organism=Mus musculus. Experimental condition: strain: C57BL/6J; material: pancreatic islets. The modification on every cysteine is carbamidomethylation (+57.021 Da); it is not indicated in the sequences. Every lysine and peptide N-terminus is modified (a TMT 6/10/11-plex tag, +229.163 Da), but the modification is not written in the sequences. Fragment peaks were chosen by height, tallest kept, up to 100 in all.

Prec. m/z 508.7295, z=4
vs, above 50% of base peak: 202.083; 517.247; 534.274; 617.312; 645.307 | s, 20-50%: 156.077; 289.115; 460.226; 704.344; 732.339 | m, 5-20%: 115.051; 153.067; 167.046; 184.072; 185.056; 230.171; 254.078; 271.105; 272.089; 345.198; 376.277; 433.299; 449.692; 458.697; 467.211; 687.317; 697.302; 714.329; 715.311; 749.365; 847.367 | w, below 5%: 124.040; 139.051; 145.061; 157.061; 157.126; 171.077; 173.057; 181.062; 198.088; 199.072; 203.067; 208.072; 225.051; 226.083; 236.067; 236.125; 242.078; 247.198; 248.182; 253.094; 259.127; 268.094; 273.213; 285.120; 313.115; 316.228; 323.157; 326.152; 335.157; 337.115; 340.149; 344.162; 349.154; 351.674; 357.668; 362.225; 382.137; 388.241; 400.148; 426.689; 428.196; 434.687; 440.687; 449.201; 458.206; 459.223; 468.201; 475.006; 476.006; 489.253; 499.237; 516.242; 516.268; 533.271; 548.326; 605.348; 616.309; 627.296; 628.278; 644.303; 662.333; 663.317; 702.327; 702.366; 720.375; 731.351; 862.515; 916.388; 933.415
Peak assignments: [(645.307, "b4"), (517.247, "b3"), (617.312, "a4"), (460.226, "b2"), (732.339, "b5"), (704.344, "a5"), (433.299, "y2"), (714.329, "b5-H2O"), (345.198, "b1"), (715.311, "b5-NH3"), (230.171, "whole tag"), (376.277, "y1"), (847.367, "b6"), (916.388, "b7-H3PO4"), (720.375, "y5"), (605.348, "y4"), (499.237, "b3-H2O"), (627.296, "b4-H2O"), (489.253, "a3"), (628.278, "b4-NH3"), (548.326, "y3"), (702.366, "y5-H2O")]
Possible peptides: {"DDGQSDS[+79.9663]QAVDGDGK": "98%"}
Mods: phosphorylation on S7 | Elemental formula: C72[13C]8H129N20[15N]2O37P | Theoretical neutral mass: 2030.8836 Da | Precursor error: +2.6 ppm | Bond coverage: 11 of 14 | Protein's organism: Mus musculus | Order taken from the database: S7-V10